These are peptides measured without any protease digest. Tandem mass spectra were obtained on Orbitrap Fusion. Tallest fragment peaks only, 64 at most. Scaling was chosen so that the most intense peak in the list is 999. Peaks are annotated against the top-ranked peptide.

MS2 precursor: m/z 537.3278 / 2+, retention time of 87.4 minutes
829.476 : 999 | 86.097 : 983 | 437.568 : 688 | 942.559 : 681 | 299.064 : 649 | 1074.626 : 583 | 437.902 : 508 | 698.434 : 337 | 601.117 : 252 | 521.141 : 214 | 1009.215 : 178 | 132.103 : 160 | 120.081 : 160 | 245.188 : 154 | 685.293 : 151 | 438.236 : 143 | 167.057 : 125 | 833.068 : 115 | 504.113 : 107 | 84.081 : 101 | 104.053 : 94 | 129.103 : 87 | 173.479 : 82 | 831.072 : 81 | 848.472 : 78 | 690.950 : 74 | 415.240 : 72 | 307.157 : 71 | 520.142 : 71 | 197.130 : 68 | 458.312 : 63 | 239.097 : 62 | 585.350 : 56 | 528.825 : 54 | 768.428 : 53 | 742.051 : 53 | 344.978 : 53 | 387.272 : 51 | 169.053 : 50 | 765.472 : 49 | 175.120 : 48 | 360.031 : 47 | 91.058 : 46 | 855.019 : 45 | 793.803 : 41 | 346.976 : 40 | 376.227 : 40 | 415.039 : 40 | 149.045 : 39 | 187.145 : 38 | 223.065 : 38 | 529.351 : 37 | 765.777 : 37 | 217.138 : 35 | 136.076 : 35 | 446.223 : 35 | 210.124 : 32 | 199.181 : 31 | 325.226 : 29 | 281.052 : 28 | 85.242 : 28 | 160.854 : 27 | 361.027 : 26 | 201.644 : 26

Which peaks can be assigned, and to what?
* 84.08 = Imm-K-NH3
* 86.10 = Imm-L/I
* 104.05 = Imm-M
* 132.10 = y1
* 245.19 = y2
* 325.23 = b3-CH4SO
* 376.23 = y3
* 415.24 = b7++
* 528.83 = parent-NH3++
* 585.35 = b5
* 698.43 = b6
* 765.47 = b7-CH4SO
* 829.48 = b7
* 942.56 = b8

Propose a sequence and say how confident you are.
KLM(+15.99)PVIMII
Estimated confidence: 0.95

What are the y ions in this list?
y1, y2 and y3.

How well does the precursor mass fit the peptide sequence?
A theoretical m/z of 537.3267 puts the error at +2.0 ppm.